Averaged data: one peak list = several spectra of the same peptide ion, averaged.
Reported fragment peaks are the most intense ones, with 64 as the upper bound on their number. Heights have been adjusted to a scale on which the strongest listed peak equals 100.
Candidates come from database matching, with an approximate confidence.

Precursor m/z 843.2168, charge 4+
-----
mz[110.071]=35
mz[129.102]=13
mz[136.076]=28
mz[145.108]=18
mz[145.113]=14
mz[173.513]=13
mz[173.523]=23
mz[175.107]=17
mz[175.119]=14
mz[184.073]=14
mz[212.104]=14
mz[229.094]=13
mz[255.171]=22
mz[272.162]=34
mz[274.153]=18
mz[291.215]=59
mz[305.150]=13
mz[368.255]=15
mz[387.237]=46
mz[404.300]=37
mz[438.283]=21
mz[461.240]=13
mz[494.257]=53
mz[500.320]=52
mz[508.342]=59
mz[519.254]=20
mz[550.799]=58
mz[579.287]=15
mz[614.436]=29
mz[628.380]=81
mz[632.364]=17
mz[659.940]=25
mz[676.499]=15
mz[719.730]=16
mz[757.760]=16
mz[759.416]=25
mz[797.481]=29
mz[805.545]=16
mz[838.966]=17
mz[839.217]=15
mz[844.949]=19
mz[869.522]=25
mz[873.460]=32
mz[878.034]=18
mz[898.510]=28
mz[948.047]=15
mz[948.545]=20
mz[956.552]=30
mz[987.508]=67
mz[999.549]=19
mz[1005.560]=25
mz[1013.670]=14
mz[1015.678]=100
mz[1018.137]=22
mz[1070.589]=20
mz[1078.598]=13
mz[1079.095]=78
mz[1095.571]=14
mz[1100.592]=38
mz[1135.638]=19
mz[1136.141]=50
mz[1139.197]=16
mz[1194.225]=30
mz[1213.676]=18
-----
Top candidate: (+144.10)-ELIQMNNLIFDVSDHLDNVPIEK(+144.10)LK(+144.10) (almost certain)
Modified residues: an iTRAQ 4-plex tag on the N-terminus, an iTRAQ 4-plex tag on K23 and an iTRAQ 4-plex tag on K25
Matched intensity: 61%
Cleavages seen: 18 of 24
Residues whose order the peaks leave open: S13-D14, H15-V19, P20-I21
Fragment assignments: 110.07 [Imm-H] | 145.11 [intact tag] | 229.09 [internal-NN] | 274.15 [b(1)] | 291.22 [y(1)] | 387.24 [b(2)] | 404.30 [y(2)] | 500.32 [b(3)] | 508.34 [y(6)²⁺] | 628.38 [b(4)] | 632.36 [y(14)³⁺] | 676.50 [y(3)] | 719.73 [y(16)³⁺] | 759.42 [b(5)] | 797.48 [y(11)²⁺] | 805.55 [y(4)] | 838.97 [precursor-NH3⁴⁺] | 839.22 [precursor-NH3⁴⁺ M+1] | 873.46 [b(6)] | 898.51 [y(13)²⁺] | 948.05 [y(14)²⁺] | 948.55 [y(14)²⁺ M+1] | 987.51 [b(7)] | 1005.56 [y(15)²⁺] | 1015.68 [y(6)] | 1070.59 [y(16)-NH3²⁺] | 1079.10 [y(16)²⁺] | 1100.59 [b(8)] | 1135.64 [y(17)²⁺] | 1136.14 [y(17)²⁺ M+1] | 1213.68 [b(9)]

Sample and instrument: Material from Plasmodium falciparum was analysed. Tandem mass spectra were obtained by HCD.